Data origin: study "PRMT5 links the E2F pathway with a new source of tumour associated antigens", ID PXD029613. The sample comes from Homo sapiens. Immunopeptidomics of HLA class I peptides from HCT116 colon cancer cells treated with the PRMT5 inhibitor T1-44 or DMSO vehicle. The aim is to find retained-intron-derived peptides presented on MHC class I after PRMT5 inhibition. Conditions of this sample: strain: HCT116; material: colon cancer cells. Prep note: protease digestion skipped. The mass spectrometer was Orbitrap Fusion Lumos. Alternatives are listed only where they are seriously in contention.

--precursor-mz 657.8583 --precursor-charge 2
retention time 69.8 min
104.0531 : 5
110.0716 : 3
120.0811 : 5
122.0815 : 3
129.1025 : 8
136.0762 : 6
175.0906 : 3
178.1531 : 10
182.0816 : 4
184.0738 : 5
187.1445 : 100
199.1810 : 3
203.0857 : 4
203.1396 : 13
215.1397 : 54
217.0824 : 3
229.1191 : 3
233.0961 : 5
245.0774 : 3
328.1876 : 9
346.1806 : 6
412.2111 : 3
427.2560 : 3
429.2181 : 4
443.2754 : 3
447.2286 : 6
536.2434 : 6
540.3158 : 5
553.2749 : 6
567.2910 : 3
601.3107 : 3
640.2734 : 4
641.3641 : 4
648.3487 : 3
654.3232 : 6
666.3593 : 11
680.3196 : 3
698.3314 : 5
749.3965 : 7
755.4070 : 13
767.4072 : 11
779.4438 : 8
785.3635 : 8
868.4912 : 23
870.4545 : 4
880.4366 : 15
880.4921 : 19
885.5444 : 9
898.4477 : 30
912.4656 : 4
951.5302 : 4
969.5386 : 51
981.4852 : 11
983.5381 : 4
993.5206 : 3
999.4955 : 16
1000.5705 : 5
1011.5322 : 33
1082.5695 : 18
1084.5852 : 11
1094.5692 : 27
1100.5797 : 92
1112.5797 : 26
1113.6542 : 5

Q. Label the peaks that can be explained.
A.
- 104.0531: immonium M
- 110.0716: immonium H
- 187.1445: a2
- 203.1396: y2
- 215.1397: b2
- 233.0961: int. MT
- 346.1806: b3
- 429.2181: b4-18
- 447.2286: b4
- 540.3158: y5
- 641.3641: y6
- 755.4070: y7
- 868.4912: y8
- 912.4656: b8
- 951.5302: y9-18
- 969.5386: y9
- 981.4852: b9-18
- 999.4955: b9
- 1082.5695: y10-18
- 1084.5852: a10
- 1094.5692: b10-18
- 1100.5797: y10
- 1112.5797: b10

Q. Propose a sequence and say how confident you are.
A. TLMTLNTHSLLA
Estimated probability: 0.99

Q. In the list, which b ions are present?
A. b2, b3, b4, b8, b9 and b10.

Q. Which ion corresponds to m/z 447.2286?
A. That peak, m/z 447.2286, is b4: the first 4 residues (TLMT), charge 1+.

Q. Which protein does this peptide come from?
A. NADH-ubiquinone oxidoreductase chain 4L (MT-ND4L, P03901), residues 45 to 56.

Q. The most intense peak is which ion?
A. The ion observed at m/z 187.1445 is a2. It represents the first 2 residues (TL), charge 1+, minus CO.